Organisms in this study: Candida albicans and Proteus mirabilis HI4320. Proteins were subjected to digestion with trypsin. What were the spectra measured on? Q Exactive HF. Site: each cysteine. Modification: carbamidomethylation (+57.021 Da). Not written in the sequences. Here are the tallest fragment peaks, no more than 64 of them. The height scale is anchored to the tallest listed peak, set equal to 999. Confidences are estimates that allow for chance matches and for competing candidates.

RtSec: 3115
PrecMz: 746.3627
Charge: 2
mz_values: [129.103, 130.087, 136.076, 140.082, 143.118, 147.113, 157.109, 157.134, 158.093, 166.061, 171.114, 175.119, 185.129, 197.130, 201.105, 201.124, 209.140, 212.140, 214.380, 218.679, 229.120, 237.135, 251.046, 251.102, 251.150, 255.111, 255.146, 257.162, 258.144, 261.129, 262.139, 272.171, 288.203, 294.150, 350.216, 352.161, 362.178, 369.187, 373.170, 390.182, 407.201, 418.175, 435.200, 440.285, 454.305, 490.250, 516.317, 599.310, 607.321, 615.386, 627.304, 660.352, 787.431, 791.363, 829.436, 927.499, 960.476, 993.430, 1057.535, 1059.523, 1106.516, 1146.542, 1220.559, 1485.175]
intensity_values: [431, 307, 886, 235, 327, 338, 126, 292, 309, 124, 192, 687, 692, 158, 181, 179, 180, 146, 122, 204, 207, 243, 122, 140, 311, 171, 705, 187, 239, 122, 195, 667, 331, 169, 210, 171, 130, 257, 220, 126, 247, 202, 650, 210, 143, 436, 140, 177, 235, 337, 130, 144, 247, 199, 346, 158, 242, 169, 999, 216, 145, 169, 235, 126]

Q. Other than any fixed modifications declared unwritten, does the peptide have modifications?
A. None.

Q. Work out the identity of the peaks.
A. imm. Y (136.076), y1-H2O (157.109), y1-NH3 (158.093), y1 (175.119), a2 (251.102), y2-NH3 (255.146), y2 (272.171), y3-NH3 (369.187), a3 (407.201), b3-NH3 (418.175), b3 (435.200), y10 2+ (607.321), y7 (829.436), y8 (960.476), b8 (993.430), y9 (1057.535), b9 (1106.516), b10 (1220.559)

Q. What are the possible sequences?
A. YDRPMGCLLNPR (confidence 99%)

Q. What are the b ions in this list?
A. b3, b8, b9 and b10.

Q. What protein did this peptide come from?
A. ABC-type dipeptide transporter (dppD, B4EZ84, Proteus mirabilis), residues 278 to 289.

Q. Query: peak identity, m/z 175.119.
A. Ion: y1. m/z: 175.119. Corresponds to the last residue (R), charge 1+.

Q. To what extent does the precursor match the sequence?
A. The deviation from the calculated m/z of 746.3634 is -0.9 ppm.